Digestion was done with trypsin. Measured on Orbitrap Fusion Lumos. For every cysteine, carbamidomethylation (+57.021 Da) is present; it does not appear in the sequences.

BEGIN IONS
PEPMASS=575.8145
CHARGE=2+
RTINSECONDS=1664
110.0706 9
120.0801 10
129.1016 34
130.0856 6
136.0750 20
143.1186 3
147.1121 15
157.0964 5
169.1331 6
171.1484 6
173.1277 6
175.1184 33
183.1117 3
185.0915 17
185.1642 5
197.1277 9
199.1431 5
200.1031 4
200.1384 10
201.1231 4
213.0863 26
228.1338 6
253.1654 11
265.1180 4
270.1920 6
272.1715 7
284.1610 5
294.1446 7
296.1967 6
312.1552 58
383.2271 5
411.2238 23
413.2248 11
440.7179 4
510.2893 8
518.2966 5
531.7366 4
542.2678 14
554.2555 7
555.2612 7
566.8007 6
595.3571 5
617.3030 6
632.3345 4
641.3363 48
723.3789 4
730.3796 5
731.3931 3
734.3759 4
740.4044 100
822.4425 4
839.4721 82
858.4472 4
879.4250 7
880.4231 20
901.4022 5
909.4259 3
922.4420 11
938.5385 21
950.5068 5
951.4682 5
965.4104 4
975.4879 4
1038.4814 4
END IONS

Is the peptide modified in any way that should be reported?
No modifications to list.

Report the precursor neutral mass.
It is 1149.614 Da, since (m/z − 1.00728) × 2 gives that value.

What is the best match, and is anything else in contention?
DPVVVVETRH (high, 99%)

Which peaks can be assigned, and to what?
110.0706 = immonium H | 169.1331 = internal PV-CO | 171.1484 = internal VV-CO | 185.0915 = a2 | 197.1277 = internal PV | 199.1431 = internal VV | 213.0863 = b2 | 284.1610 = a3 | 294.1446 = b3-H2O | 296.1967 = internal PVV | 312.1552 = b3 | 383.2271 = a4 | 411.2238 = b4 | 413.2248 = y3 | 510.2893 = b5 | 518.2966 = y9++ | 542.2678 = y4 | 641.3363 = y5 | 723.3789 = y6-NH3 | 740.4044 = y6 | 822.4425 = y7-NH3 | 839.4721 = y7 | 938.5385 = y8

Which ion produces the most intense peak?
m/z 740.4044: y6, the last 6 residues (VVETRH), charge 1+.